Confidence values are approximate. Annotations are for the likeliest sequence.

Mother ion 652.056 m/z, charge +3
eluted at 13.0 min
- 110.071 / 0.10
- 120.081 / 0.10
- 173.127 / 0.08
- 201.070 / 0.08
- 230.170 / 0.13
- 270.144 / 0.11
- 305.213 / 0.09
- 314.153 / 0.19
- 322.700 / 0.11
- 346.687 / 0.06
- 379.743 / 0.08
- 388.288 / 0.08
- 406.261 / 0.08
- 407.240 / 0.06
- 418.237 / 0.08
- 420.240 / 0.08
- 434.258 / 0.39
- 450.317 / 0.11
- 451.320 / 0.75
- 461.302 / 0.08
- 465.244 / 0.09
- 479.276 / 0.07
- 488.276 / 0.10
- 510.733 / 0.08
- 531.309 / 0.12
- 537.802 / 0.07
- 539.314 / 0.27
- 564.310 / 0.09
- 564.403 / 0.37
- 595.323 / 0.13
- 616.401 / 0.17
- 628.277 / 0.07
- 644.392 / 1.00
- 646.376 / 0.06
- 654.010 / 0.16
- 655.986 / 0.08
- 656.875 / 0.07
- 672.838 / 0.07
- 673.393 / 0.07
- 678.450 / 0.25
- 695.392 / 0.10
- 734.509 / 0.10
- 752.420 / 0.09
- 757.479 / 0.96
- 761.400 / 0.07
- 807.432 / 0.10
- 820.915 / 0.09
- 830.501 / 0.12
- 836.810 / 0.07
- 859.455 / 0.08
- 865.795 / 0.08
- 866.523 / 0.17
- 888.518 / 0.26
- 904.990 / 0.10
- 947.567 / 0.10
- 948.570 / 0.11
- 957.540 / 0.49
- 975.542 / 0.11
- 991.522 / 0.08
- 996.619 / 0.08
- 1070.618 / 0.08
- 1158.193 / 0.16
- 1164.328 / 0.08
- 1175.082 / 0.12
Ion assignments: 305.21 (tag ion) | 406.26 (a1) | 434.26 (b1) | 451.32 (y1) | 531.31 (b2) | 564.40 (y2) | 616.40 (a3) | 644.39 (b3) | 646.38 (precursor-NH3^3) | 678.45 (y3) | 757.48 (b4) | 866.52 (y5) | 888.52 (b5) | 957.54 (b6-H2O) | 975.54 (b6) | 1070.62 (b7-H2O)
Best candidate: [TMTpro]-EPLLMSISTNLK[TMTpro]
Match probability: 99%
Alternatives: nothing close
Modified residues: a TMTpro tag on the N-terminus and a TMTpro tag on K12
Elemental formula: C75[13C]14H154N16[15N]4O25S
Monoisotopic mass: 1953.1466 Da
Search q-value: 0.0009
Protein: CCR4-NOT transcription complex subunit 1 (CNOT1, A5YKK6)
Organism: Homo sapiens
Precursor neutral mass: 1953.146 Da
Residues the ladder does not order: S8-T9

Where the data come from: Organism of origin: Homo sapiens. The digestion used trypsin. Peptides were fragmented with HCD and the spectra were recorded on Orbitrap Astral.